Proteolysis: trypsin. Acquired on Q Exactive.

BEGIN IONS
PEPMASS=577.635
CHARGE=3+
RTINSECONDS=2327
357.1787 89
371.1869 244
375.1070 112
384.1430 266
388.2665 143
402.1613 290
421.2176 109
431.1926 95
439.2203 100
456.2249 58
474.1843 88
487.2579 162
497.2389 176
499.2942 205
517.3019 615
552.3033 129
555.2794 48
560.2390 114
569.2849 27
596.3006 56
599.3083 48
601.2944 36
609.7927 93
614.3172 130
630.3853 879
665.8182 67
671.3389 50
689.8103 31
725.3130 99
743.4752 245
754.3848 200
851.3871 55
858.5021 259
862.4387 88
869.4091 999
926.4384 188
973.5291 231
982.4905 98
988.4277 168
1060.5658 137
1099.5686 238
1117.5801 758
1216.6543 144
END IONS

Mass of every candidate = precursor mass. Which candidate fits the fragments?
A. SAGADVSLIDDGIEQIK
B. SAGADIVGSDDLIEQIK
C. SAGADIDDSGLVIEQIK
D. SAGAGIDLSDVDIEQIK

SAGADIVGSDDLIEQIK, labeled B. Number of matched b and y ions: 3 for A, 13 for B, 4 for C and 2 for D.

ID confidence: confident, 99%
Peak annotations:
mz,ion
630.39,y5
1117.58,y10
517.30,y4
402.16,b5
858.50,y7
743.48,y6
1099.57,y10-18
973.53,y8
499.29,y4-18
497.24,b6-18
988.43,b11
487.26,y8^2
1216.65,y11
1060.57,y9
614.32,b7
357.18,GADI internal
596.30,b7-18
671.34,b8